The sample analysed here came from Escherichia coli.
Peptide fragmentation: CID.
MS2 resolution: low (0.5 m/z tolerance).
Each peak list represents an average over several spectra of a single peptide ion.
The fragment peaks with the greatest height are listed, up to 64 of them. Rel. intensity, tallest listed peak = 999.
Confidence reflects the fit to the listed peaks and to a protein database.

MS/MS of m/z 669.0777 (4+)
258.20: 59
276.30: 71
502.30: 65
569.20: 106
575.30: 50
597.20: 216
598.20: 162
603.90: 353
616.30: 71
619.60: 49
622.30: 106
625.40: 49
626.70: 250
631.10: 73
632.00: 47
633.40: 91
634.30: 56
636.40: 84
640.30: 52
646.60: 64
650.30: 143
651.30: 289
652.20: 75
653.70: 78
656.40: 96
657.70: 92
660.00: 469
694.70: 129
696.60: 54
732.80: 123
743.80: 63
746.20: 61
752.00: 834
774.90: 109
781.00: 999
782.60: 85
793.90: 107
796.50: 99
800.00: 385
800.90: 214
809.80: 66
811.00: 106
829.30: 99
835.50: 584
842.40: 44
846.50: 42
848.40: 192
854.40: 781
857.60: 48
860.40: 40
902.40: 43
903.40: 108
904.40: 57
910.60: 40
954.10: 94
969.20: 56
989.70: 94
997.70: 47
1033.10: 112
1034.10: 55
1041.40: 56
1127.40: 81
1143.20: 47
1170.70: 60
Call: IGYSGDSSSDISLKPLNYEQKDEK, very high, 99%
Formula: C115H181N29O44 | Monoisotopic mass: 2672.2817 Da | Intensity explained: 50% | Bonds covered: 12 of 23 | Protein's organism: Escherichia coli | Residues whose order the peaks leave open: I1-G2, S12-L16, N17-D22, E23-K24
Peak assignments: y2-18 258.20, y2 276.30, y14^3 569.20, b6-18 575.30, y16^3 636.40, y18^3 694.70, y19^3 732.80, y20^3 752.00, y21^3 781.00, y13^2 796.50, b22^3 800.00, b16^2 811.00, y22^3 835.50, b9 854.40, y15^2 910.60, y16^2 954.10, b10 969.20, y17^2 997.70, y20^2 1127.40, y21^2 1170.70